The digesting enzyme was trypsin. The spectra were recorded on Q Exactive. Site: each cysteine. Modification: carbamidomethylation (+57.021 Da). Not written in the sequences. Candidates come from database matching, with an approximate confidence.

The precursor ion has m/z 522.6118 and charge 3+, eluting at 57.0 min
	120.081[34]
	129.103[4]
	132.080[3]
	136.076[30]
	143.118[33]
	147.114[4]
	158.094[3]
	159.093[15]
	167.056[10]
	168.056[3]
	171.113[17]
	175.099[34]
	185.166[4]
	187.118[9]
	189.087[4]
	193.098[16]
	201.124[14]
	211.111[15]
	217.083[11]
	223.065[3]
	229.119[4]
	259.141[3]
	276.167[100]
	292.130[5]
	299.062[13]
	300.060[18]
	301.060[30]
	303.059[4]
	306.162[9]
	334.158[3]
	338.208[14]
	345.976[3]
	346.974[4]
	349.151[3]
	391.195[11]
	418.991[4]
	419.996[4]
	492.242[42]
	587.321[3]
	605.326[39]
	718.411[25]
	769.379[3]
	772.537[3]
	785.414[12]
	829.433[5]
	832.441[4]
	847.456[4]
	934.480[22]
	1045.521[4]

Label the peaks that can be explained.
imm(Y): 136.076
a2: 143.118
y1-NH3: 158.094
b2: 171.113
int. SE-CO: 189.087
int. SE: 217.083
y2-NH3: 259.141
y2: 276.167
int. YQ: 292.130
int. GYQ: 349.151
y3: 391.195
y4: 492.242
y5-H2O: 587.321
y5: 605.326
y6: 718.411
y7: 847.456
y8: 934.480
y9-NH3: 1045.521

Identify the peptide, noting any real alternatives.
GLIGYQSELLTDTR
How sure: 99%

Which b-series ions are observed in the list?
b2.

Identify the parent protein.
Large ribosomal subunit assembly factor BipA (bipA, Q578Z6), residues 447 to 460.

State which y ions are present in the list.
y2, y3, y4, y5, y6, y7 and y8.